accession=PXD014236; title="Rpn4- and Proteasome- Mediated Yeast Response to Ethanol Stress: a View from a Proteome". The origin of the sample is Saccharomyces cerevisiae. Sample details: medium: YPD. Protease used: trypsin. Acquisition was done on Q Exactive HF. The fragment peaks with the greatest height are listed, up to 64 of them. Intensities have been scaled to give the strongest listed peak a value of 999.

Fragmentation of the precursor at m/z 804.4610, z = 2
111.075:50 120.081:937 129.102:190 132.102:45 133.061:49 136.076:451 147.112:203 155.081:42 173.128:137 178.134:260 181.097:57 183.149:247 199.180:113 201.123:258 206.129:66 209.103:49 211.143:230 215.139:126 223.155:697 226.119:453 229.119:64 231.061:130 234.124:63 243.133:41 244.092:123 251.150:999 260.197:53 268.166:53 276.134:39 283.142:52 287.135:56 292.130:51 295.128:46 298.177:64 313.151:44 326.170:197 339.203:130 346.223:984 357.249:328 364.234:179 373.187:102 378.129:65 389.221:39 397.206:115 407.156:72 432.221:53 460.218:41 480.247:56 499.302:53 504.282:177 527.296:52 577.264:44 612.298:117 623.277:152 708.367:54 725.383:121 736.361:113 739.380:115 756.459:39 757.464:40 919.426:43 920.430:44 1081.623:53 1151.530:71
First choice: HLLYPDIATNLPLK (near certain, 99%)
Molecular formula: C76H122N18O20 | Error: -0.5 ppm | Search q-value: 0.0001 | Protein match: Ubiquitin carboxyl-terminal hydrolase 2 (UBP2, Q01476) | Order not shown by the fragments: H1-L2, P5-D6, A8-L11
Matched peaks: y1 +K = 147.112, y2 +L = 260.197, y3 +P = 357.249, y7 = 756.459, y10 +PDI = 1081.623, b2 +HL = 251.150, b3 +L = 364.234, b4 +Y = 527.296, b6 +PD = 739.380, y1-H2O = 129.102, b3-H2O = 346.223, a2 = 223.155, a4 = 499.302, LP-CO internal = 183.149, DI-CO internal = 201.123, LP internal = 211.143, DI internal = 229.119, ATN internal = 287.135, PDI internal = 326.170, PDIA internal = 397.206, PDIATN internal = 612.298, immonium Y = 136.076